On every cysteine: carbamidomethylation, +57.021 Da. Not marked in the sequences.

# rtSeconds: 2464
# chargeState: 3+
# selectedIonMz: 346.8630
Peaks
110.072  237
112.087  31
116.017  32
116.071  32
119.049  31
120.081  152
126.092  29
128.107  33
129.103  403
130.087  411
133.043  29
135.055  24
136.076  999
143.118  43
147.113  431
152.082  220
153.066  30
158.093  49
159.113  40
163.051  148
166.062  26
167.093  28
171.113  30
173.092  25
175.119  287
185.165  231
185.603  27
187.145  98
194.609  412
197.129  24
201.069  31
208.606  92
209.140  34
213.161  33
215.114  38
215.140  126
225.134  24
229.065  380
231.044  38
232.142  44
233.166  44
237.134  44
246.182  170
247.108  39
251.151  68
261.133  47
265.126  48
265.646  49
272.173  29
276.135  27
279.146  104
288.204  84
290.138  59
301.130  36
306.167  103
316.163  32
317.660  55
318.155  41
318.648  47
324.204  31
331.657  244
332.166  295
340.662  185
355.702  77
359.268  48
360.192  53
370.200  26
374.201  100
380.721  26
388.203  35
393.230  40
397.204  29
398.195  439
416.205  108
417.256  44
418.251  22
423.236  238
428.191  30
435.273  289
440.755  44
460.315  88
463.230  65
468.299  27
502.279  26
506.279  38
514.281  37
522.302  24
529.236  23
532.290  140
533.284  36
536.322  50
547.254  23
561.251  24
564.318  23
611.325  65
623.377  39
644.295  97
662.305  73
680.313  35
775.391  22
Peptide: [+42.0106]-HVHYTLVK [0.45]
Neutral mass: 1037.567 Da
What each peak is:
* 136.076 = imm. Y
* 398.195 = b3-H2O
* 147.113 = y1
* 130.087 = y1-NH3
* 129.103 = y1-H2O
* 331.657 = b5-H2O(2+)
* 110.072 = imm. H
* 185.165 = internal LV-CO
* 152.082 = a1
* 340.662 = b5(2+)
* 246.182 = y2
* 215.140 = internal TL
* 416.205 = b3
* 279.146 = b2
* 187.145 = internal TL-CO
* 208.606 = b3(2+)
* 460.315 = y4
* 662.305 = b5-H2O
* 251.151 = a2
* 290.138 = b4(2+)
* 359.268 = y3
* 261.133 = b2-H2O
* 237.134 = internal VH
* 623.377 = y5
* 301.130 = internal HY
* 680.313 = b5
* 209.140 = internal VH-CO
* 213.161 = internal LV
* 397.204 = b6(2+)
* 380.721 = y6(2+)
* 197.129 = internal TL-H2O
* 775.391 = b6-H2O

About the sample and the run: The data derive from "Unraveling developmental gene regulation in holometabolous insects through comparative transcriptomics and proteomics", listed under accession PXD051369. The sample derives from Bombyx mori. Conditions of this sample: material: whole animal; time: pupa, day 3 post-pupation; stage: pupa. The protease here was trypsin. Recorded with HCD fragmentation (instrument: Orbitrap Exploris 480).